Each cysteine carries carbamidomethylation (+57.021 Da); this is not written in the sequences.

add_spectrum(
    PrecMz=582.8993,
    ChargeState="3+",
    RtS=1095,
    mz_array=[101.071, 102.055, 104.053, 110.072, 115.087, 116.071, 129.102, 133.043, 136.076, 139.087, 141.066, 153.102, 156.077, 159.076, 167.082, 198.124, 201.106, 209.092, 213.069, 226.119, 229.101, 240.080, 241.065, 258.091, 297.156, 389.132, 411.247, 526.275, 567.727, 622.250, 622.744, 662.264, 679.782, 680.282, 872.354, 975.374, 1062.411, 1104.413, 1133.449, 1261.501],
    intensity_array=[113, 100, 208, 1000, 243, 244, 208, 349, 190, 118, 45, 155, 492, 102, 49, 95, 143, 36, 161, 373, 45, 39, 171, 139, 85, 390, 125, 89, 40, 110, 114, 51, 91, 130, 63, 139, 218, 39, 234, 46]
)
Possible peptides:
1. CPMPQASCCEDRVH 0.99
Modifications: only the fixed ones | Calculated monoisotopic mass: 1745.6742 Da | Mass error: +1.1 ppm | From protein: Progranulin (GRN, P28799) | Residues: 150-163 | Taxon: Homo sapiens | Measured neutral mass: 1745.676 Da
Peak labels:
156.077: y1+
411.247: y3+
526.275: y4+
975.374: y7+
1062.411: y8+
1133.449: y9+
1261.501: y10+
679.782: y11++
258.091: b2+
389.132: b3+
622.250: y10-H2O++
622.744: y10-NH3++
240.080: b2-H2O+
133.043: a1+
141.066: internal-AS-H2O
159.076: internal-AS
198.124: internal-PQ-CO
201.106: internal-PM-CO
226.119: internal-PQ
229.101: internal-PM
297.156: internal-PQA
101.071: immonium Q
102.055: immonium E
104.053: immonium M
110.072: immonium H
680.282: y11++ 13C

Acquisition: Sample from Homo sapiens. Experimental condition: strain: EBV-transformed B-lymphoblastoid cell line; material: cells; medium: RPMI with 10% fetal calf serum; extract: HLA-DQ bound peptides, anti-DQ affinity purification and acid elution; method: nano-LC C18, Q Exactive data-dependent acquisition, positive mode. Ion dissociation was performed by HCD.